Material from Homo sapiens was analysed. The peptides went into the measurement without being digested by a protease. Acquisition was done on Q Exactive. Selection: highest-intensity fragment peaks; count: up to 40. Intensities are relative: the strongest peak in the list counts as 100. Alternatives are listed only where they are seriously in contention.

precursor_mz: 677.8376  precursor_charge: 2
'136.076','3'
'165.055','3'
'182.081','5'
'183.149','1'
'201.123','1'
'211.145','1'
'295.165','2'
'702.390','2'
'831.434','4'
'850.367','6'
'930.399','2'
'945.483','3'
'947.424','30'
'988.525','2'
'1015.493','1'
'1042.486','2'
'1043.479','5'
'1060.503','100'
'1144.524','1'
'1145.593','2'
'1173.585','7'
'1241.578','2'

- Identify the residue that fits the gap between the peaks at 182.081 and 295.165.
  The observed gap, 113.084, agrees with the residue mass of leucine or isoleucine (L/I), 113.084.

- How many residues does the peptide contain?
  It has 11 residues.

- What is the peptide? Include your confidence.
  LPYRATENDIY (confidence 0.99)

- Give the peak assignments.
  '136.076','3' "imm. Y"
'165.055','3' "unknown"
'182.081','5' "y1+"
'183.149','1' "a2+"
'201.123','1' "unknown"
'211.145','1' "b2+"
'295.165','2' "y2+"
'702.390','2' "b6+"
'831.434','4' "b7+"
'850.367','6' "unknown"
'930.399','2' "unknown"
'945.483','3' "b8+"
'947.424','30' "unknown"
'988.525','2' "unknown"
'1015.493','1' "unknown"
'1042.486','2' "b9-H2O+"
'1043.479','5' "b9-NH3+"
'1060.503','100' "b9+"
'1144.524','1' "y9+"
'1145.593','2' "a10+"
'1173.585','7' "b10+"
'1241.578','2' "y10+"